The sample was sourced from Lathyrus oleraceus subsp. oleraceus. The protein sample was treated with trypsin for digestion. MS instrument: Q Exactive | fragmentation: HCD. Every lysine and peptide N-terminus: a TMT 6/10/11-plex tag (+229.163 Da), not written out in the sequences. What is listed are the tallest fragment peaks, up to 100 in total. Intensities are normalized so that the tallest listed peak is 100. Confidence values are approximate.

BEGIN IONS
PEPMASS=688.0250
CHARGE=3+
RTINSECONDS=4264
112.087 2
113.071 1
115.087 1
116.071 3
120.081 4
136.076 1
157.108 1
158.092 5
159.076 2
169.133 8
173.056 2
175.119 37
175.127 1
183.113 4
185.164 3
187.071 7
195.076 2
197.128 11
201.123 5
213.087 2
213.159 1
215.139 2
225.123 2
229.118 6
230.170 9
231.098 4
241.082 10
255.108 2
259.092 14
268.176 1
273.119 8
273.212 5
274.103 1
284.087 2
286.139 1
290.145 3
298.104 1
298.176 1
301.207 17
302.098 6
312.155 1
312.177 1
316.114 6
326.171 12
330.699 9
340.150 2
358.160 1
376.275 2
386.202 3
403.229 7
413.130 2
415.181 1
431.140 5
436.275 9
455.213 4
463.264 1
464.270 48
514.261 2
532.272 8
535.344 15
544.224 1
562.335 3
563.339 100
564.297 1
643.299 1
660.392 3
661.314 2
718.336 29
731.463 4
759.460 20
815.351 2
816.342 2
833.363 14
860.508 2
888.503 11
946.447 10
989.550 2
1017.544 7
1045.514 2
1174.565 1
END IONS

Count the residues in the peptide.
Residue count: 16.

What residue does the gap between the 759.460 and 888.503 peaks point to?
The two peaks differ by 129.043; this matches glutamate (E), residue mass 129.043.

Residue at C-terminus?
The residue is arginine (R).

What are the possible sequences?
AYVPVEEVLDGEEIDR [almost certain]

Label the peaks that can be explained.
imm R-NH3: 112.09
imm Y: 136.08
y1-H2O+: 157.11
y1-NH3+: 158.09
internal GE-CO: 159.08
internal VP-CO: 169.13
internal DG: 173.06
y1+: 175.12
internal VL-CO: 185.16
internal GE: 187.07
internal VP: 197.13
internal VE-CO: 201.12
internal VL: 213.16
internal VE: 229.12
whole tag: 230.17
internal EE-CO: 231.10
internal EE-H2O: 241.08
internal EE: 259.09
y2-NH3+: 273.12
a1+: 273.21
internal DGE-H2O: 284.09
internal LDG: 286.14
y2+: 290.15
internal GEE-H2O: 298.10
b1+: 301.21
internal DGE: 302.10
internal GEE: 316.11
internal PVE: 326.17
internal VEE-H2O: 340.15
internal VEE: 358.16
y3-NH3+: 386.20
y3+: 403.23
internal LDGE: 415.18
internal DGEE: 431.14
a2+: 436.28
internal PVEE: 455.21
b2+: 464.27
y4-H2O+: 514.26
y4+: 532.27
a3+: 535.34
b3+: 563.34
y5-H2O+: 643.30
b4+: 660.39
y5+: 661.31
y6+: 718.34
a5+: 731.46
b5+: 759.46
y7-H2O+: 815.35
y7-NH3+: 816.34
y7+: 833.36
a6+: 860.51
b6+: 888.50
y8+: 946.45
a7+: 989.55
b7+: 1017.54
y9+: 1045.51
y10+: 1174.57

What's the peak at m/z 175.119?
The peak at m/z 175.119 is y1+: the last residue (R), charge 1+.

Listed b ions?
b1, b2, b3, b4, b5, b6 and b7.